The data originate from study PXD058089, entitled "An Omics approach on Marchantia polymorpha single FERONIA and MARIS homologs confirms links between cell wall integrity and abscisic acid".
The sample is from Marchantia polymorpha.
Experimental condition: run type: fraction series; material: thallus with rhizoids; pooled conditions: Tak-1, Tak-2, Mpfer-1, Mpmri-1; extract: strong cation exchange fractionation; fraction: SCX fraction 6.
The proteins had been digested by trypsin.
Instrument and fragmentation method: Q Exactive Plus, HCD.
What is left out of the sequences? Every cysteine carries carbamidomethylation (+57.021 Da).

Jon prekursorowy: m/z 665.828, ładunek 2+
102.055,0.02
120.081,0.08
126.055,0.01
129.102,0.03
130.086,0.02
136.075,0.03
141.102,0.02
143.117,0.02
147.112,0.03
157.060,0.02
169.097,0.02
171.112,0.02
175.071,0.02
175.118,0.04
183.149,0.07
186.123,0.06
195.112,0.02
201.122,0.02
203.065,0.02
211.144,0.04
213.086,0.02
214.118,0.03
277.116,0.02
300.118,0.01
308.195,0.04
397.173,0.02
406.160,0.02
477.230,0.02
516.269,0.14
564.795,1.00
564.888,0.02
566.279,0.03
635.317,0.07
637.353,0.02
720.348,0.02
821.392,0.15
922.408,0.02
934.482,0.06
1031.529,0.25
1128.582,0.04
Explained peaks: y1 +R at 175.12 | y5 at 635.32 | y6 +W at 821.39 | y7 +I at 934.48 | y8 +P at 1031.53 | y8++ at 516.27 | y9 +P at 1128.58 | y9++ at 564.80 | b2 +SD at 203.07 | b3 +P at 300.12 | b4 +P at 397.17 | a2 at 175.07 | int. PI-CO at 183.15 | int. PP at 195.11 | int. PI at 211.14 | int. DP at 213.09 | int. PPI at 308.20 | Imm-E at 102.06
Top candidate: SDPPIWSEIMR, probability 0.99
PTMs: none
Elemental formula: C59H91N15O18S
Explained intensity: 78%
Backbone bonds with an ion: 6 of 10
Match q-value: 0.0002
Measured neutral mass: 1329.641 Da